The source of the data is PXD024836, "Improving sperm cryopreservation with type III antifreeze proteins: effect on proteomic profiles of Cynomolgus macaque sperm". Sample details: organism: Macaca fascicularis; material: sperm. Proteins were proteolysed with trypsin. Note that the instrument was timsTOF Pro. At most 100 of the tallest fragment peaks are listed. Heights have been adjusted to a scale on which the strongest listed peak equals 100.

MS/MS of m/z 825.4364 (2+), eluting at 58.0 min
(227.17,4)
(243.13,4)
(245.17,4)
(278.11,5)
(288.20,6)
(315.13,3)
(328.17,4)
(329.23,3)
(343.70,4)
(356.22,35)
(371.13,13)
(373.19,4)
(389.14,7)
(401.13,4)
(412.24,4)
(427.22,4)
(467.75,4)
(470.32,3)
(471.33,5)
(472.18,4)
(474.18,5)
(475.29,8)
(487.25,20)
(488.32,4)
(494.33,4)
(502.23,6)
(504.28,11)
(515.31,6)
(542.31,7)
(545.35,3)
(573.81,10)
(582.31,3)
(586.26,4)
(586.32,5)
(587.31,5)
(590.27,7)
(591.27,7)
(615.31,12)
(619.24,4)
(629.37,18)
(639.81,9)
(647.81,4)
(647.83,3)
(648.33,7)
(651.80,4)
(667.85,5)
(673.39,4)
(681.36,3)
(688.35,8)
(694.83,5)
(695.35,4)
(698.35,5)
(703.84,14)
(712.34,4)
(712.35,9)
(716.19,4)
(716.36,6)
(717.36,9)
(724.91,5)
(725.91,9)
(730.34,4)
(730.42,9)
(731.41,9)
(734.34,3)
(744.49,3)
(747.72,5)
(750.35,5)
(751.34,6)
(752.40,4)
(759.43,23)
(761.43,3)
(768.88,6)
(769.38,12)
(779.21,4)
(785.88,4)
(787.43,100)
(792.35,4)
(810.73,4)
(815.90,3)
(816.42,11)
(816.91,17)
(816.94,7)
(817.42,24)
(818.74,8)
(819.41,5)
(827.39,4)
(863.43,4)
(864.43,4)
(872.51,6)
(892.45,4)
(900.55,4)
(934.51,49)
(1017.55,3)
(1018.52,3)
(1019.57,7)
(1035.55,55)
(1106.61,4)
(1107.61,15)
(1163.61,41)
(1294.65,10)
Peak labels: y2+ +LR at 288.20 | y5+ +NNL at 629.37 | y6+ +T at 730.42 | y7+ +G at 787.43 | y8+ +F at 934.51 | y8++ at 467.75 | y9+ +T at 1035.55 | y10+ +Q at 1163.61 | y10++ at 582.31 | y11+ +M at 1294.65 | y11++ at 647.83 | y12++ +E at 712.35 | y13++ +L at 768.88 | b3+ +LLE at 356.22 | b4+ +M at 487.25 | b5+ +Q at 615.31 | b6+ +T at 716.36 | b7+ +F at 863.43 | y9-H2O+ at 1017.55 | y9-NH3+ at 1018.52 | y12-NH3++ at 703.84 | b6-H2O+ at 698.35 | a5+ at 587.31 | precursor-H2O++ at 816.42 | precursor-NH3++ at 816.91 | int LE at 243.13 | int EMQ-H2O at 371.13 | int EMQ at 389.14 | int LEMQ at 502.23 | b7+ M+1 at 864.43
Possible identities:
  LLEMQTFGTNNLLR (confidence 0.90)
Modifications: none
Chemical formula: C72H120N20O22S
Monoisotopic mass: 1648.8607 Da
Precursor mass error: -1.5 ppm
Cleavages seen: 10 of 13
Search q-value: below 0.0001
Precursor neutral mass: 1648.858 Da
Order not fixed by the main ion series: N10-L12, L13-R14